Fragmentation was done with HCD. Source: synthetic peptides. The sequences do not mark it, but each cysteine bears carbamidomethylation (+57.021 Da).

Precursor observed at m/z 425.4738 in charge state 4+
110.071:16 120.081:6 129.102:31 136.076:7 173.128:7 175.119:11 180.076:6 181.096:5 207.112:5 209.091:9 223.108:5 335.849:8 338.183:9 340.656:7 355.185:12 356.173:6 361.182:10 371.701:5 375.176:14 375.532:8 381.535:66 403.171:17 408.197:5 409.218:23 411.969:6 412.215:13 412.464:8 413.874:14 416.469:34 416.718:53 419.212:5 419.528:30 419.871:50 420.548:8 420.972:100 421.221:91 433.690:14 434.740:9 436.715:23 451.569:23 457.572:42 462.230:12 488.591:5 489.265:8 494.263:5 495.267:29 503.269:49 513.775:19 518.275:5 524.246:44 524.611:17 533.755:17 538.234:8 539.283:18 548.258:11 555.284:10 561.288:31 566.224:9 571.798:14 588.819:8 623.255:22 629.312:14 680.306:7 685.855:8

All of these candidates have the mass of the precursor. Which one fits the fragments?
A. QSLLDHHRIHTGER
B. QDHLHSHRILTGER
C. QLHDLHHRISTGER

Best fit: A
Counting the matched b and y ions gives 14 for A, 5 for B and 4 for C.

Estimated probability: 0.99
Peak labels:
* 175.119 = y1 +R
* 361.182 = y3 +GE
* 181.096 = y3++
* 462.230 = y4 +T
* 434.740 = y7++ +RIH
* 503.269 = y8++ +H
* 335.849 = y8+++
* 571.798 = y9++ +H
* 381.535 = y9+++
* 629.312 = y10++ +D
* 685.855 = y11++ +L
* 457.572 = y11+++
* 495.267 = y12+++ +L
* 371.701 = y12++++
* 494.263 = b8++
* 223.108 = y4-NH3++
* 539.283 = b5-H2O
* 420.972 = precursor-H2O++++
* 421.221 = precursor-NH3++++
* 409.218 = IHTG internal
* 110.071 = imm. H